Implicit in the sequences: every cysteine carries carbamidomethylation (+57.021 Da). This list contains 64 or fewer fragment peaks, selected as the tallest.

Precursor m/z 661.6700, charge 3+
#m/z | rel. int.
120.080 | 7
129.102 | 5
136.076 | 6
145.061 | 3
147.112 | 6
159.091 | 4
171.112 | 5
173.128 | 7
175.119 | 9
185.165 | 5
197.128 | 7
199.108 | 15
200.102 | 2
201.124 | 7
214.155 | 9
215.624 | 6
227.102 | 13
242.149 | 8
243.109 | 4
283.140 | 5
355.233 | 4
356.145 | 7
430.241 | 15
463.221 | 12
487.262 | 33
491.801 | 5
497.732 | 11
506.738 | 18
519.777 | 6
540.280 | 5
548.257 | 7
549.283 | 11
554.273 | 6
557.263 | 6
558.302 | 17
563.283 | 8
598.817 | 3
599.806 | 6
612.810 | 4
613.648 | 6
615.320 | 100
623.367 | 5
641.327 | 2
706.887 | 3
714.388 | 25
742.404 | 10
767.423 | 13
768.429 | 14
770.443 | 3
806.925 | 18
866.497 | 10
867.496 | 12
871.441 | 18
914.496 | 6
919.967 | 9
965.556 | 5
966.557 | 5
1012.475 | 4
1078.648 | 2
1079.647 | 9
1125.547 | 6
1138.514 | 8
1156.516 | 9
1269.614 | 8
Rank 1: [+43.0058]-TPEEAQRVDSLVGAGPASR
Posterior probability: 0.99
Modified residues: carbamylation on the N-terminus
Precursor error: +3.2 ppm
Intensity explained: 57%
Bond coverage: 13 of 18
Neutral mass: 1981.988 Da
Order taken from the database: Q6-D9, P16-S18
Fragment ions: b1+ (145.061), int SL-CO (173.128), y1+ (175.119), int PE-CO (199.108), int AQ (200.102), int SL (201.124), y4++ (215.624), int PE (227.102), int GAGP (283.140), int PEE (356.145), y4+ (430.241), y5+ (487.262), y6+ (558.302), y18+++ (613.648), y7+ (615.320), y14++ (706.887), y8+ (714.388), y15++ (742.404), y16++ (806.925), y17++ (871.441), y10+ (914.496), y18++ (919.967), b10-H2O+ (1138.514), b10+ (1156.516), b11+ (1269.614)

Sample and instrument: This one is from Homo sapiens. The study characterises the normal human urinary proteome and endogenous peptidome as a reference for biomarker discovery. Urine from six healthy individuals was separated by ultrafiltration into a protein fraction and an endogenous peptide fraction, which were each fractionated and analysed by LC-MS/MS in duplicate injections. Fragmentation was done with HCD.